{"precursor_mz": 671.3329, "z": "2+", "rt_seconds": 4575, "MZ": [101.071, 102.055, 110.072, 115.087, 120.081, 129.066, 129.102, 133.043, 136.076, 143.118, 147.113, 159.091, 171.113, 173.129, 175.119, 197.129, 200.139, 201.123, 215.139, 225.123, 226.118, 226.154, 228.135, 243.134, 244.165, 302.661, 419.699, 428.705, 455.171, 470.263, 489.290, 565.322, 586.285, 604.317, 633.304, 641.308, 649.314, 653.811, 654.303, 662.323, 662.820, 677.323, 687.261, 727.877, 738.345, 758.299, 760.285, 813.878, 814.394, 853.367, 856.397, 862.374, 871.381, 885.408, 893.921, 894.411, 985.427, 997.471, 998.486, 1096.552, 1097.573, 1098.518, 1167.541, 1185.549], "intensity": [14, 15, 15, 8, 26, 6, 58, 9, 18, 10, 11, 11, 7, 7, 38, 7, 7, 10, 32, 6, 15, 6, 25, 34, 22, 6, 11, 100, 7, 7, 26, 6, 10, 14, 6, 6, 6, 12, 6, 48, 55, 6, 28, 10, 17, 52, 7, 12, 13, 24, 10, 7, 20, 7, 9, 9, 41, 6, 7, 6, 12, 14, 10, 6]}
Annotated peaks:
  175.119 y1 +R
  489.290 y4 +GTR
  604.317 y5 +D
  856.397 y7 +HD
  428.705 y7^2
  171.113 b2 +GI
  738.345 b7
  853.367 b8 +D
  1167.541 b11 +GTR
  419.699 y7-H2O^2
  143.118 a2
  662.323 prec-H2O^2
  662.820 prec-NH3^2
  110.072 imm. H
Peptide call: GISIDHDDGTRR
ID confidence: low
Competing matches: none

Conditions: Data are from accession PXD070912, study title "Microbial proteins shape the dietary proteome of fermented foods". Bead-beating lysis in 5% SDS, S-Trap digestion with trypsin, 1 µg peptides on 75 cm PepMap C18 nanoLC, 140 min gradient, Orbitrap Exploris 480 DDA top-15. Recorded for this sample: material: tempeh; extract: SDS lysate, S-Trap tryptic peptides. The protease here was trypsin. The fragmentation method was HCD, and the measurements were made on Orbitrap Exploris 480.